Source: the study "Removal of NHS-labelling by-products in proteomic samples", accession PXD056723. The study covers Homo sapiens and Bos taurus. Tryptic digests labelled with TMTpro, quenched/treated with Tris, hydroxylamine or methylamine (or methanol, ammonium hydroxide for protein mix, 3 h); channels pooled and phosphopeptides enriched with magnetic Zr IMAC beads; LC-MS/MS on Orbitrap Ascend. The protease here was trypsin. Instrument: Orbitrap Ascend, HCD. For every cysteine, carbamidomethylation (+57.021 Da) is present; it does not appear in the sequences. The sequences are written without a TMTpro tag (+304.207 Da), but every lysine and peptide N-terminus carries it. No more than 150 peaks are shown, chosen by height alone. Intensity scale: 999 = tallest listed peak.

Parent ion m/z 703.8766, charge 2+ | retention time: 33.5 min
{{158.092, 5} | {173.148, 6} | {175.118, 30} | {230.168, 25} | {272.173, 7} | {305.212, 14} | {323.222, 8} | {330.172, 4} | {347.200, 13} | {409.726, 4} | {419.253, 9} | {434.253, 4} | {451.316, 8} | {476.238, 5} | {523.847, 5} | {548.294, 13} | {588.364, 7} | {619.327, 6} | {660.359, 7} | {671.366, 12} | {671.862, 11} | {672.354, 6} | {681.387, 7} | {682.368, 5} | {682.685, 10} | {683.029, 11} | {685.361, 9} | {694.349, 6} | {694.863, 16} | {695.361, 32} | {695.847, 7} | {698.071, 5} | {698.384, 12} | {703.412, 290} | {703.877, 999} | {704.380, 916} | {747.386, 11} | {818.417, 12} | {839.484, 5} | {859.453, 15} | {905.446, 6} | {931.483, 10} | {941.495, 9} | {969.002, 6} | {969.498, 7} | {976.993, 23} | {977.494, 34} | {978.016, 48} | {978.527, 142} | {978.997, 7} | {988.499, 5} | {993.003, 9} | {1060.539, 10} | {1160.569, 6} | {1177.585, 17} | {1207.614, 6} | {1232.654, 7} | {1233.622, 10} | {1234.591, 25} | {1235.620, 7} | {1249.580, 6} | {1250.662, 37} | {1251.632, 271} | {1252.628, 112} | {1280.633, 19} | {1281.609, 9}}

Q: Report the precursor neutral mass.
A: 1405.739 Da [(m/z − 1.00728) × 2].

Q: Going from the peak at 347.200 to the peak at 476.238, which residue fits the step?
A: Gap of 129.038 observed, consistent with residue mass 129.043 for glutamate (E).

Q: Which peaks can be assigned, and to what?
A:
* 175.118 = y1
* 347.200 = y3
* 476.238 = y4
* 660.359 = y6
* 859.453 = y8
* 988.499 = y9
* 419.253 = b1
* 548.294 = b2
* 619.327 = b3
* 747.386 = b4
* 818.417 = b5
* 1060.539 = b7
* 1232.654 = b9
* 158.092 = y1-NH3
* 330.172 = y3-NH3
* 694.863 = prec-H2O++
* 695.361 = prec-NH3++
* 703.877 = prec++
* 305.212 = tag ion
* 704.380 = prec++ iso1

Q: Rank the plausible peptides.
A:
1) NEAQAIETAR 99%

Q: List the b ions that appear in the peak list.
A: b1, b2, b3, b4, b5, b7 and b9.

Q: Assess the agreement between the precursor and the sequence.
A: Computed m/z 703.8816, giving -7.1 ppm error.

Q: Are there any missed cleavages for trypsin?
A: Missed cleavages: none.

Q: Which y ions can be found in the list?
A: y1, y3, y4, y6, y8 and y9.